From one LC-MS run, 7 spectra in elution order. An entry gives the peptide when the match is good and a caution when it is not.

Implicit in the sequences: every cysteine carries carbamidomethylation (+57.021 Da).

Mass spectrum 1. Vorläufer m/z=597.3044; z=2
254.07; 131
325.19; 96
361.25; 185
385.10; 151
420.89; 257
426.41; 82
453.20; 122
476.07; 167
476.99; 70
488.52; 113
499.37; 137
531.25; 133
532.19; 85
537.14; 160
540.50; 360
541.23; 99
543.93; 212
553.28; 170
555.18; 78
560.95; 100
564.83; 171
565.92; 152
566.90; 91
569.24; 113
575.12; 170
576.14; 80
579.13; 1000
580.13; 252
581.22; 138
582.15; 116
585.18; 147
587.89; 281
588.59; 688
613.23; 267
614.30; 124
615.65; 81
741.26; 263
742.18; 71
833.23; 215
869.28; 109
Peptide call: (+26.02)-LGGAQQHDSVR (prob. 0.75)
Peak annotations:
588.59: parent-H2O 2+
613.23: y5
741.26: y6
833.23: b8
361.25: y3
553.28: a6
476.07: y4
499.37: y9 2+
254.07: b3
614.30: y5 iso1
453.20: b5
869.28: y7
325.19: b4
742.18: y6 iso1
476.99: y4 iso1

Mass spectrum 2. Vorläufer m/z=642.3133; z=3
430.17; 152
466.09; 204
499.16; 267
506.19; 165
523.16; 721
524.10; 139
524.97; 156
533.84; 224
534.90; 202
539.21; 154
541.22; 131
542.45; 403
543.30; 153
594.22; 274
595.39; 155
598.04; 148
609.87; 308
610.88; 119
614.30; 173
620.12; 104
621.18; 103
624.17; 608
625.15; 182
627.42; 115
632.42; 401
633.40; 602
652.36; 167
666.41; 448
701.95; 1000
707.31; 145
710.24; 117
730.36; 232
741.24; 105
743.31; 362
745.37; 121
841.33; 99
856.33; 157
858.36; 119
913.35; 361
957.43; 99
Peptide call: VFMQPASEGTGIIAGGAM(+31.99)R (prob. 0.35)
Peak annotations:
701.95: b14 2+
523.16: y5
666.41: b13 2+
743.31: b7-H2O
913.35: y18 2+
609.87: b12 2+
594.22: y6
730.36: b15 2+
466.09: y4
506.19: b4
524.97: b10 2+
707.31: y7
524.10: y5 iso1
710.24: y15 2+

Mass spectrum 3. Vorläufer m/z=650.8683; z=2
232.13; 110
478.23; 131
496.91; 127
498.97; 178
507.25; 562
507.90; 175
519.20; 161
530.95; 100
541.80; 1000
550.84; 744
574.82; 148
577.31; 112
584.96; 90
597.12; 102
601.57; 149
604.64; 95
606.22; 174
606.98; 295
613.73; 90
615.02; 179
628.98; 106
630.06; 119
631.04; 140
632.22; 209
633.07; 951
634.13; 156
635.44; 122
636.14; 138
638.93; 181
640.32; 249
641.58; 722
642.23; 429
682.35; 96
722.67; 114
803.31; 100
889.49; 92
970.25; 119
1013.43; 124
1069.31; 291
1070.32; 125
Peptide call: LSSPIM(+31.99)PAIAIR (prob. 0.40)
Peak annotations:
541.80: y10-H2O 2+
550.84: y10 2+
641.58: parent-H2O 2+
507.25: y9 2+
640.32: y6
1013.43: y9 or b10
803.31: y7

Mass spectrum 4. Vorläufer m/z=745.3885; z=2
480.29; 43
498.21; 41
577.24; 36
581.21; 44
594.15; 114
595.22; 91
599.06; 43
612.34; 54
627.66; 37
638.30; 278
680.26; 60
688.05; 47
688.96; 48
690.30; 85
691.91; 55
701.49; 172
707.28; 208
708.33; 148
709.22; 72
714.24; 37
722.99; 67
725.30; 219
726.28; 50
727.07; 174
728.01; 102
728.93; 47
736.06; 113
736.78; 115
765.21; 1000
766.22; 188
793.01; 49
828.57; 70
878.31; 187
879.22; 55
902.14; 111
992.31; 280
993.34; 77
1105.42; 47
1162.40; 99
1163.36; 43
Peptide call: ITIGLNLPSGEM(+31.99)GR (prob. 0.85)
Peak annotations:
765.21: y7
992.31: y9
638.30: y12 2+
725.30: b7
707.28: b7-H2O
766.22: y7 iso1
878.31: y8
594.15: b6-H2O
1162.40: y11
993.34: y9 iso1
879.22: y8 iso1
612.34: b6
726.28: b7 iso1
688.96: y13 2+
1105.42: y10
581.21: y5
1163.36: y11 iso1
480.29: b5-H2O
498.21: b5

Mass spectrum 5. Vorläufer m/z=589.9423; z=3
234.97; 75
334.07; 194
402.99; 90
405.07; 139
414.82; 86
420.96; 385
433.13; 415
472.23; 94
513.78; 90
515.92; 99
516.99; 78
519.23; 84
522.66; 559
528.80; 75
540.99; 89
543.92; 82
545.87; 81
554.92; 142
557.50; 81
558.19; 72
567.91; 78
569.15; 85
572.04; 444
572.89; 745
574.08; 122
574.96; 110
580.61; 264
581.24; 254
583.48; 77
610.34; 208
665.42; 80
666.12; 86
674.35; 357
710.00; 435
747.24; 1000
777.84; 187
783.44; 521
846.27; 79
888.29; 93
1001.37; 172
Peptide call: SDFAQM(+31.99)LDAHANFLR (prob. 0.85)
Peak annotations:
522.66: y13 3+
783.44: y13 2+
710.00: y12 2+
420.96: b4
674.35: y11 2+
610.34: y10 2+ or b11 2+
472.23: y8 2+
414.82: y7 2+
665.42: y11-H2O 2+
528.80: y9 2+

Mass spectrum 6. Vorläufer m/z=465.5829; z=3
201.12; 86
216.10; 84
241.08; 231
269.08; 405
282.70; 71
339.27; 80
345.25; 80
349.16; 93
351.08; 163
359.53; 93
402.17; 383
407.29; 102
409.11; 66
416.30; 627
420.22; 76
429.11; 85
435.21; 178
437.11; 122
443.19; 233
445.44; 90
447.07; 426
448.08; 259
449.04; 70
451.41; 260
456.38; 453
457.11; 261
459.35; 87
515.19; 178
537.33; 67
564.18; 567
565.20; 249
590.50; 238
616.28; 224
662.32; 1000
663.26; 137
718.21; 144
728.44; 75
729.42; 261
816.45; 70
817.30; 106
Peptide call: SKPEM(+31.99)LIELFR (prob. 0.85)
Peak annotations:
416.30: b7 2+
564.18: y4
565.20: y4 iso1
590.50: y9 2+
435.21: y3
718.21: b6
407.29: b7-H2O 2+
359.53: b6 2+
216.10: b2
339.27: y5 2+
282.70: y4 2+
537.33: b9 2+

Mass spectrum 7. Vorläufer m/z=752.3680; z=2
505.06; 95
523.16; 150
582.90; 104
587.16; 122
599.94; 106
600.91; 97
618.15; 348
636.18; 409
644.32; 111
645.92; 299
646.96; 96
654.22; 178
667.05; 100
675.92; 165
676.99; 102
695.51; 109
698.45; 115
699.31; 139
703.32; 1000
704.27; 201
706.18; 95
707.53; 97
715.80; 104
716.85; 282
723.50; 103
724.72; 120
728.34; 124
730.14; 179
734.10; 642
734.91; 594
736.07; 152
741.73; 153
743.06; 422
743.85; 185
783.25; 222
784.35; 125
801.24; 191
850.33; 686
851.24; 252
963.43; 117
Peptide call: EM(+31.99)FTLFGPQFVR (prob. 0.35)
Peak annotations:
703.32: y6
850.33: y7
743.06: parent-H2O 2+
636.18: b5-H2O
851.24: y7 iso1
783.25: b6-H2O
704.27: y6 iso1
801.24: b6
654.22: b5
523.16: b4-H2O
784.35: b6-H2O iso1
963.43: y8

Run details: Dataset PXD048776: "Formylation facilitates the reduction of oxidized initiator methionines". This one is from Escherichia coli. Sample conditions: method: C18 nanoLC, Orbitrap Fusion Lumos, positive mode, DDA CID. The peptides come from proteins digested with trypsin. Peptide fragmentation: CID. Expect fragment mass errors of up to 0.5 m/z.